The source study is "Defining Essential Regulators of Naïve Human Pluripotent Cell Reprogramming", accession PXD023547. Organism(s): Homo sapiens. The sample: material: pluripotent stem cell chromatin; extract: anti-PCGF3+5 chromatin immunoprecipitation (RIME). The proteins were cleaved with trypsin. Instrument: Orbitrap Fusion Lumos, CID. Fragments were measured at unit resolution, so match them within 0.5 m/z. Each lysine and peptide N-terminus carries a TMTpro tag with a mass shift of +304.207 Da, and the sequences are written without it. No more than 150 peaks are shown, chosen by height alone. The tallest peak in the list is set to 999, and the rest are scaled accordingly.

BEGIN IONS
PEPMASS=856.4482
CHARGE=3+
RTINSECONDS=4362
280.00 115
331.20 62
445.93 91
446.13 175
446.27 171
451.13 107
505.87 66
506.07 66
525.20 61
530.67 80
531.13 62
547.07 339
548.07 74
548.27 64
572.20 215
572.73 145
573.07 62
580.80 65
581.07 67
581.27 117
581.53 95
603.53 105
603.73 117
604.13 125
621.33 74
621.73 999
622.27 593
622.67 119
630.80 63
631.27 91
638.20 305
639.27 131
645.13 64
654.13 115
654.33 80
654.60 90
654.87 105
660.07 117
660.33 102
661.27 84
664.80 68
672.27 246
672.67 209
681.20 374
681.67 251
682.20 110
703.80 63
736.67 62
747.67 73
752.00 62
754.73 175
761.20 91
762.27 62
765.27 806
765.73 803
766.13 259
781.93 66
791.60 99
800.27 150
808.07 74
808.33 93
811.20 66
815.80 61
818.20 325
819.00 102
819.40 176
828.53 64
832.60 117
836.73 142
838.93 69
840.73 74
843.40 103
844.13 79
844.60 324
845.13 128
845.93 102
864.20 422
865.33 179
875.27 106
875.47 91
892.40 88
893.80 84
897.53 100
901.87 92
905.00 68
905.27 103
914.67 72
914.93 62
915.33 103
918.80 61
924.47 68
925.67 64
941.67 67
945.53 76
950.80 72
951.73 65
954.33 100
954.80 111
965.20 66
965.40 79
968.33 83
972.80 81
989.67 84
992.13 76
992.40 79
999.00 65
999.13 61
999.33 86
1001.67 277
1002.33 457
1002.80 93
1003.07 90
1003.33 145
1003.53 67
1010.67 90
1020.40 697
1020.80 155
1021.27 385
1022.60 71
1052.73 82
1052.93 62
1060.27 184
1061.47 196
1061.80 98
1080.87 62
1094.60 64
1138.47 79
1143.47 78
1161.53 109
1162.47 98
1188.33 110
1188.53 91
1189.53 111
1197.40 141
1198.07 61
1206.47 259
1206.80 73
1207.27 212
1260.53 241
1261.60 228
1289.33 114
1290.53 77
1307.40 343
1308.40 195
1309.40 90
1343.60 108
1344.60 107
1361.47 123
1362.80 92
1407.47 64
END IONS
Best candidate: GYLPEPVTVTWN(+0.98)SGTLTN(+0.98)GVR
Estimated probability: 98%
Mods: deamidation on N12 and deamidation on N18 | Elemental formula: C109[13C]7H180N26[15N]2O37 | Matched intensity: 32% | Bond coverage: 13 of 20 | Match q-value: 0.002 | Measured neutral mass: 2566.323 Da | Order not fixed by the main ion series: G1-Y2, P4-E5, P6-T8, N18-R21
Peaks accounted for:
y4 446.13
b2 525.20
y5 547.07
y5 iso1 548.07
y11++ 603.73
b3 638.20
b3 iso1 639.27
y12++ 654.13
y6 660.07
b10++ 681.20
y13++ 703.80
y7 761.20
b11-H2O++ 765.27
y8-H2O 800.27
y8 818.20
b5 864.20
b5 iso1 865.33
b13++ 875.27
y9 905.27
b15++ 954.33
y18++ 965.40
y10 1020.40
b17++ 1061.47
b8-H2O 1143.47
b8 1161.53
b8 iso1 1162.47
y11 1206.47
b9 1260.53
b9 iso1 1261.60
y12 1307.40
y12 iso1 1308.40
b10 1361.47